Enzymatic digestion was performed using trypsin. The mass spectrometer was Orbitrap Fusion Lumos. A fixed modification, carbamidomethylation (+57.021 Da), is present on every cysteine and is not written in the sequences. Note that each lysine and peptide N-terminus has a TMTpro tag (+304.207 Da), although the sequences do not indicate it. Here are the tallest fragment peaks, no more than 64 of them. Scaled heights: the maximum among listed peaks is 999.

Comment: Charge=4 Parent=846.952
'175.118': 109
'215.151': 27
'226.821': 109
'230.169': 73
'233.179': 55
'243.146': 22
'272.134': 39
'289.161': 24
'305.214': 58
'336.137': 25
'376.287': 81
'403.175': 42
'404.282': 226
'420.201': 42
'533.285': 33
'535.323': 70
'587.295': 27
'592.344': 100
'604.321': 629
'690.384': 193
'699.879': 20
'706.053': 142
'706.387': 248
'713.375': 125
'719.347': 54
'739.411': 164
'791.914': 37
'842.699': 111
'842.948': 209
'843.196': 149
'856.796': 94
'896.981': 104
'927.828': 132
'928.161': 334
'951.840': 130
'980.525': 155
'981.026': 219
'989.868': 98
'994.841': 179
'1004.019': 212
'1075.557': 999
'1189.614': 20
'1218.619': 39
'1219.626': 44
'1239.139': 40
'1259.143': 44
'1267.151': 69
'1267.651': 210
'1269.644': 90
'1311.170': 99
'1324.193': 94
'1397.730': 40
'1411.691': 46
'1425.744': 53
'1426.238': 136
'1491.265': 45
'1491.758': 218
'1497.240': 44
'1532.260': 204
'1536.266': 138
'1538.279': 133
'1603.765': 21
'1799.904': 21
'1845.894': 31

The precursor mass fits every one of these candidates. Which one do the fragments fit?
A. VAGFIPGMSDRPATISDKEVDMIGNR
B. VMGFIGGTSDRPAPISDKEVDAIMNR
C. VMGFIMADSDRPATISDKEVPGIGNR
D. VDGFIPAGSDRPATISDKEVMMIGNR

Option B, VMGFIGGTSDRPAPISDKEVDAIMNR.

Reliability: very high
Peak annotations:
y1: 175.118
y2-17: 272.134
y2: 289.161
tag ion: 305.214
internal MGF: 336.137
a1: 376.287
y3-17: 403.175
b1: 404.282
y3: 420.201
y4: 533.285
b2: 535.323
y5-17: 587.295
b3: 592.344
y5: 604.321
y9(2+): 690.384
y16(3+): 706.053
y16(3+) M+1: 706.387
b11(2+): 713.375
y6: 719.347
b4: 739.411
p-17(4+): 842.699
p-17(4+) M+1: 842.948
p-17(4+) M+2: 843.196
b21(3+): 927.828
b21(3+) M+1: 928.161
y15(2+): 980.525
y15(2+) M+1: 981.026
y21(2+): 1267.151
b10: 1269.644
b11: 1425.744
y25(2+): 1491.265